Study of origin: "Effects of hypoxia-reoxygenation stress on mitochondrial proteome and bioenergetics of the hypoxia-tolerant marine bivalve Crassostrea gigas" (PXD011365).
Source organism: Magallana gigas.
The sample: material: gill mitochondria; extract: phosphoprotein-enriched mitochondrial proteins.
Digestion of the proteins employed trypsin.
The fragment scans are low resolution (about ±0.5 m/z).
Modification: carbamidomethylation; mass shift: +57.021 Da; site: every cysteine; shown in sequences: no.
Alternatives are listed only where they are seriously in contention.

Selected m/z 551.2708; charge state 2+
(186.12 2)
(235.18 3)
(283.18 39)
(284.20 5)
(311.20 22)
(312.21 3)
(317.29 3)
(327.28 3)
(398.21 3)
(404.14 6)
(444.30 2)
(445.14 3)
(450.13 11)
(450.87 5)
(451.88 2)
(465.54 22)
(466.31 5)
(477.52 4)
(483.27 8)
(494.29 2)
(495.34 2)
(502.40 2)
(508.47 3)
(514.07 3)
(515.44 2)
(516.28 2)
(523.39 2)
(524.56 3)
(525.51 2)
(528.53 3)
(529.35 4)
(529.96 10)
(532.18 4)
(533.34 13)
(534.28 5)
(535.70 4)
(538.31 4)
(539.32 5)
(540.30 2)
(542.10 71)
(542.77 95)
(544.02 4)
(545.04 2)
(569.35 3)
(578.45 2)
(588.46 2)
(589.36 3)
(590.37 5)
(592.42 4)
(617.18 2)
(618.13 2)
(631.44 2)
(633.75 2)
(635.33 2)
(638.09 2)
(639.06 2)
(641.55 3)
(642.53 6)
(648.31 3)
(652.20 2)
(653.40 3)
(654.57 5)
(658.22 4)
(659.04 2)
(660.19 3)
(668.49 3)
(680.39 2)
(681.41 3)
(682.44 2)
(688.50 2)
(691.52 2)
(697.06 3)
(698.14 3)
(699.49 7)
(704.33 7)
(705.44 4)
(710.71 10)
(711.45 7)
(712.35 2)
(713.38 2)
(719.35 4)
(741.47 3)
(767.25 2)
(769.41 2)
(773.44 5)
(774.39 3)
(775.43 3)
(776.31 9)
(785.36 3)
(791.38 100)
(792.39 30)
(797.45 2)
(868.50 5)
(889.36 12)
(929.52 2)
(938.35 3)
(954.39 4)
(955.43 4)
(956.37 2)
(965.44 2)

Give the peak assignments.
317.29 y3 | 404.14 y4 | 590.37 y5 | 704.33 y6 | 791.38 y7 | 954.39 y8 | 311.20 b2 | 398.21 b3 | 698.14 b5 | 785.36 b6 | 773.44 y7-H2O | 938.35 b8-NH3 | 283.18 a2 | 542.10 prec-H2O^2+ | 705.44 y6 isotope | 792.39 y7 isotope

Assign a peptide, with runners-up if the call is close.
FYSNWSGLK [0.99]

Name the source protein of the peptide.
Alpha-mannosidase (A0A8W8ILW0), residues 881 to 889 (not unique: other genes encoding it, 1).

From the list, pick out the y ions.
y3, y4, y5, y6, y7 and y8.